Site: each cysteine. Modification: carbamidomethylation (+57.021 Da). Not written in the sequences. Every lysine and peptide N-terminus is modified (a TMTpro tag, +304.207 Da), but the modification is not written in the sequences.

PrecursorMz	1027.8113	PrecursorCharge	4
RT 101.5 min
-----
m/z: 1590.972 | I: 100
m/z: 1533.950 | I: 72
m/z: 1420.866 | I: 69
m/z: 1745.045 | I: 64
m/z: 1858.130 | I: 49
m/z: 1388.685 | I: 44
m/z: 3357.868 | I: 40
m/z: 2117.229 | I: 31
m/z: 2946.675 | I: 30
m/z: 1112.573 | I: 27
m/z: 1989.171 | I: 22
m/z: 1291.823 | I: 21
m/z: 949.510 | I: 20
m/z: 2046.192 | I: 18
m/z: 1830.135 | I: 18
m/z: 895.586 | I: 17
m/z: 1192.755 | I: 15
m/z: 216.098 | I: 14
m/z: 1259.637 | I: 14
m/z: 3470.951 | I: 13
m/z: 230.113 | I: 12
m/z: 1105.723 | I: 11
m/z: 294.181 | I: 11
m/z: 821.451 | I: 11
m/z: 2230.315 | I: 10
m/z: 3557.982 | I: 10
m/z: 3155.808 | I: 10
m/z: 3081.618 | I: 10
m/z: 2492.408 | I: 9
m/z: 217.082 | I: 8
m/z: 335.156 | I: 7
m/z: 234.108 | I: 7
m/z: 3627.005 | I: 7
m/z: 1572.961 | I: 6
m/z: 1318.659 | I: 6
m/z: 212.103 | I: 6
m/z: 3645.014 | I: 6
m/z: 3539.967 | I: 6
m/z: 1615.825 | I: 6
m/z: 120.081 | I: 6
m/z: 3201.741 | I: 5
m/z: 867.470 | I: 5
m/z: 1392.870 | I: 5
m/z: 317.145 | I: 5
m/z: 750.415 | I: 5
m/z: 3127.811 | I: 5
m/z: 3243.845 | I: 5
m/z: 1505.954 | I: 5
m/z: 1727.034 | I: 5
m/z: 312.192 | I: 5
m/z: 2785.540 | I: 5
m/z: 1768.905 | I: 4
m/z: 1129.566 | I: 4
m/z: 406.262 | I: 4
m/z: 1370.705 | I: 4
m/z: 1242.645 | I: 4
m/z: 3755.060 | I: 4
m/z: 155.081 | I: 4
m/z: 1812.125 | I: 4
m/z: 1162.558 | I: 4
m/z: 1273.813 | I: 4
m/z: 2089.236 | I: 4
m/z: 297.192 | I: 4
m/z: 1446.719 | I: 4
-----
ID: TGKPLSVELGPGIMGAIFDGIQRPLSDISSQTQS (prob. 99%)
Modifications: only the fixed ones; Chemical formula: C168[13C]14H301N43[15N]4O57S; Calculated monoisotopic mass: 4107.2171 Da; Precursor mass error: -0.3 ppm; Share of listed intensity explained: 71%; Cleavages seen: 21 of 33; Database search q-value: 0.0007; Source protein: V-type proton ATPase catalytic subunit A (Atp6v1a, A0A1W2Q641); Taxon: Rattus norvegicus; Observed mass: 4107.216 Da; Residues whose order the peaks leave open: G2-K3, P4-L5, P11-G12, F18-D19, G20-I21, P24-S26, D27-Q31, Q33-S34
Peak assignments: 234.11 [y2] | 335.16 [y3] | 1162.56 [y11] | 1318.66 [y12] | 1446.72 [y13] | 1259.64 [y24++] | 406.26 [b1] | 895.59 [b3] | 1105.72 [b5] | 1192.76 [b6] | 1291.82 [b7] | 1420.87 [b8] | 1533.95 [b9] | 1590.97 [b10] | 1745.05 [b12] | 1858.13 [b13] | 1989.17 [b14] | 2046.19 [b15] | 2117.23 [b16] | 2230.32 [b17] | 2492.41 [b19] | 2946.68 [b23] | 3243.85 [b26] | 216.10 [y2-H2O] | 217.08 [y2-NH3] | 317.15 [y3-H2O] | 1273.81 [b7-H2O] | 1572.96 [b10-H2O] | 1727.03 [b12-H2O] | 1392.87 [a8] | 1505.95 [a9] | 1830.14 [a13] | 2089.24 [a16] | 155.08 [GP internal] | 212.10 [GPG internal] | 230.11 [QT internal] | 120.08 [imm. F]

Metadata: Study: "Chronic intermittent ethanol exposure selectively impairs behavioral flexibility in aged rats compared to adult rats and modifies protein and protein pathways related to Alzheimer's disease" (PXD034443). This sample is of Rattus norvegicus origin. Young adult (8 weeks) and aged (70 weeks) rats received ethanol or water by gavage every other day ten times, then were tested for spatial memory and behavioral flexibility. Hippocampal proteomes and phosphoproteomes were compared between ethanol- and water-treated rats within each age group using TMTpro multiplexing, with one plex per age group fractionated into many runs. Sample conditions: material: hippocampus; time: aged (70 weeks old at start); tmt mix: ethanol gavage and water gavage rats; fraction: 19. Proteolysis was carried out with trypsin. Which instrument? Q Exactive HF.